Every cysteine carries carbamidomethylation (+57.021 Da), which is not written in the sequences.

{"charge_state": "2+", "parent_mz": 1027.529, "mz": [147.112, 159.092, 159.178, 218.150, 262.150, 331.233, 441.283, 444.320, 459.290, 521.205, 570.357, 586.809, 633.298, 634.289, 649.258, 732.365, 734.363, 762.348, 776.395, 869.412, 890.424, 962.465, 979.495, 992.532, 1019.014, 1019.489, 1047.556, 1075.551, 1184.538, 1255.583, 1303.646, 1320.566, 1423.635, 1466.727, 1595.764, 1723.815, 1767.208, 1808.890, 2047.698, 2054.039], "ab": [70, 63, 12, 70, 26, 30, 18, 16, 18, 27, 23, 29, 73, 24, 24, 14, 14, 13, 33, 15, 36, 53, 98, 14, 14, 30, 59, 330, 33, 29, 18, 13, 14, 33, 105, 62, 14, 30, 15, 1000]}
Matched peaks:
- 147.112: y1
- 159.092: imm W
- 218.150: y2
- 331.233: y3
- 441.283: y4-H2O
- 459.290: y4
- 521.205: internal PMYE
- 586.809: b9^2
- 734.363: y6-NH3
- 762.348: internal PMYEQL
- 776.395: b6
- 962.465: b7
- 979.495: y8
- 1019.014: precursor-NH3^2
- 1047.556: a8
- 1075.551: b8
- 1303.646: b10
- 1466.727: b11
- 1595.764: b12
- 1723.815: b13
- 2054.039: precursor
Interpretation: RLTFEEWLPMYEQLAK [99%]
Mods: none
Explained intensity: 83%
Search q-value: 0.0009
Protein: Myosin, essential light chain (mlc-3, P53014)
Location: 60-75
Neutral mass: 2053.043 Da

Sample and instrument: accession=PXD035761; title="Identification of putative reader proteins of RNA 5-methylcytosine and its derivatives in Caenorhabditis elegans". Source organism: Caenorhabditis elegans. Sample details: material: whole worm lysate, RNA bait pulldown; time: gravid adult; medium: NGM plates with E. coli HB101. Protease used: trypsin. Spectra were acquired on Q Exactive. The software merged each recognised isotope cluster into one peak at charge 1.